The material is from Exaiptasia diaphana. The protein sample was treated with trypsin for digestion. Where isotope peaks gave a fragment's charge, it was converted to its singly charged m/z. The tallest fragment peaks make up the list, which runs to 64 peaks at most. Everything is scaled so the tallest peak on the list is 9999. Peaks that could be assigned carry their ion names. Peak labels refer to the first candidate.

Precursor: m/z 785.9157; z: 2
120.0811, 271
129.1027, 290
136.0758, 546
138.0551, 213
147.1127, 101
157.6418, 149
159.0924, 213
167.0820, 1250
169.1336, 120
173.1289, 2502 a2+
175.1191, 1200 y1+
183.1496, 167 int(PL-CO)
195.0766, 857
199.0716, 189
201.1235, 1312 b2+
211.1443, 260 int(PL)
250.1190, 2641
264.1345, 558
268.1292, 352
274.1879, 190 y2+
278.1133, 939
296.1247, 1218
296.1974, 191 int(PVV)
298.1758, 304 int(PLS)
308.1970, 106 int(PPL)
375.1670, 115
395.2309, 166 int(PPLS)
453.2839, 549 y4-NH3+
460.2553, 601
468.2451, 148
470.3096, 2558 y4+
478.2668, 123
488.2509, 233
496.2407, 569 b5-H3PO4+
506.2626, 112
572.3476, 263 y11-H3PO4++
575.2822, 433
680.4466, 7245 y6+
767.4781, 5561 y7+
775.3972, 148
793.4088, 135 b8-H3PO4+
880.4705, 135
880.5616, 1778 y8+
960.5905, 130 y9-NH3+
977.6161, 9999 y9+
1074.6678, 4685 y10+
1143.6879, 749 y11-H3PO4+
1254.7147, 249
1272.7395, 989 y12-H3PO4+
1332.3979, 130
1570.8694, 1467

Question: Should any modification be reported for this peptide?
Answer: Yes, the peptide carries phosphorylation on S4.

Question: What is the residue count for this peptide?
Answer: The peptide is 14 residues long.

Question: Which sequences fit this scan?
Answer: SLES(ph)PPLSPLPVVR [secure, 99%]

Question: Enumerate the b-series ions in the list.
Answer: b2.

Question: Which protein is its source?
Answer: Retinoblastoma-like protein 1 (A0A913WS50), residues 955 to 968.